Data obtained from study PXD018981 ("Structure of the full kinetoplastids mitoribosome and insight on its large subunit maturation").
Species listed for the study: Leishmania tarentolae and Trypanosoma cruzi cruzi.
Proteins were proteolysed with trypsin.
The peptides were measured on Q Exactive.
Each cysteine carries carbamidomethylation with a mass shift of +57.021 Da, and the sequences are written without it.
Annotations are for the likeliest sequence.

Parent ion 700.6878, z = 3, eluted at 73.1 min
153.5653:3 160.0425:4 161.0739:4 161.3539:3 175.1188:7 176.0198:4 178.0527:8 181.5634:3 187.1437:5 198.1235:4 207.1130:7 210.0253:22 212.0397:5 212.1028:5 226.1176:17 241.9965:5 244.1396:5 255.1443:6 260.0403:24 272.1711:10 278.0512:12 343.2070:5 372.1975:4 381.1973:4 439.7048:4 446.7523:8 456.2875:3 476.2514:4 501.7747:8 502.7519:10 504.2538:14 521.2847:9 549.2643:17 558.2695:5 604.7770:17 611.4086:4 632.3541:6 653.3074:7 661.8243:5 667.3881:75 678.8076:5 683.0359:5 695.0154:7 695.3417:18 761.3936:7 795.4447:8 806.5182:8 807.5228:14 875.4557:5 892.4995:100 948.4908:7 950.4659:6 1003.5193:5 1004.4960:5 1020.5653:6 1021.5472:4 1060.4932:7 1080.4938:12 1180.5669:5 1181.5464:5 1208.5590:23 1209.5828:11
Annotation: {"y1 +R": 175.12, "y2 +P": 272.17, "y3 +A": 343.21, "y4 +L": 456.29, "y6 +PN": 667.39, "y7 +Q": 795.44, "y8 +P": 892.50, "y8^2": 446.75, "y9 +Q": 1020.57, "b2 +RS": 244.14, "b4 +PY": 504.25, "b5 +K": 632.35, "b6 +E": 761.39, "b6^2": 381.20, "b9 +MGM": 1080.49, "b10 +Q": 1208.56, "b10^2": 604.78, "b11^2 +P": 653.31, "y2-NH3": 255.14, "y9-NH3": 1003.52, "y12-NH3^2": 661.82, "b6-H2O^2": 372.20, "p-NH3^3": 695.02, "int QP-CO": 198.12, "int PN": 212.10, "int QP": 226.12, "int SPYK": 476.25}
Match: RSPYKEMGMQPQPNLAPR [99%]
PTMs: none
Molecular formula: C90H146N28O26S2
Theoretical neutral mass: 2099.0404 Da
Matched intensity: 58%
Bond coverage: 12 of 17
Source protein: Ubiquitin-like domain-containing protein (C3747_261g35, A0A2V2VP30)
Measured neutral mass: 2099.042 Da
Order not fixed by the main ion series: R1-S2, P3-Y4, M7-M9, P13-N14